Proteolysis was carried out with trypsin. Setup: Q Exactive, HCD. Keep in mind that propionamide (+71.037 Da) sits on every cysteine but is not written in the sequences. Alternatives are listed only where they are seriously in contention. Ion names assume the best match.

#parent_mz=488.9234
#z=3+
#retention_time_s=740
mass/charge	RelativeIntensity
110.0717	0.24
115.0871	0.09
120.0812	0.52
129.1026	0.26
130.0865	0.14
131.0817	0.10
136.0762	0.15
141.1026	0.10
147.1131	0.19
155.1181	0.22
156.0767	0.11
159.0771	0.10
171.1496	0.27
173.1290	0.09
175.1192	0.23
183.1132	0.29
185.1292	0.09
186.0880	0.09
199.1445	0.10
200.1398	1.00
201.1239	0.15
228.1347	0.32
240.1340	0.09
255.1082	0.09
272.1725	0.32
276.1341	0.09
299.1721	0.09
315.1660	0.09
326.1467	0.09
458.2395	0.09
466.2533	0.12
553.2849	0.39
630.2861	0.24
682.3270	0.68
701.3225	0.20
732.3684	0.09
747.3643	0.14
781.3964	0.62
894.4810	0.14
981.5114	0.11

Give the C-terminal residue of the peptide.
Arginine (R)

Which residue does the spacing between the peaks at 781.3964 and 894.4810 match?
The spacing of 113.0846 matches leucine or isoleucine (L/I), whose residue mass is 113.0841.

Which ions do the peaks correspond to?
y1 +R 175.1192, y2 +P 272.1725, y4 +GH 466.2533, y5 +S 553.2849, y6 +E 682.3270, y7 +V 781.3964, y8 +L 894.4810, y9 +S 981.5114, b2 +NL 228.1347, b3 +A 299.1721, a2 200.1398, internal-SL-CO 173.1290, internal-SL-H2O 183.1132, internal-LA 185.1292, internal-AN 186.0880, internal-SL 201.1239, internal-NSL 315.1660, immonium H 110.0717

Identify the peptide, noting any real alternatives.
NLAANSLVESGHPR - 0.99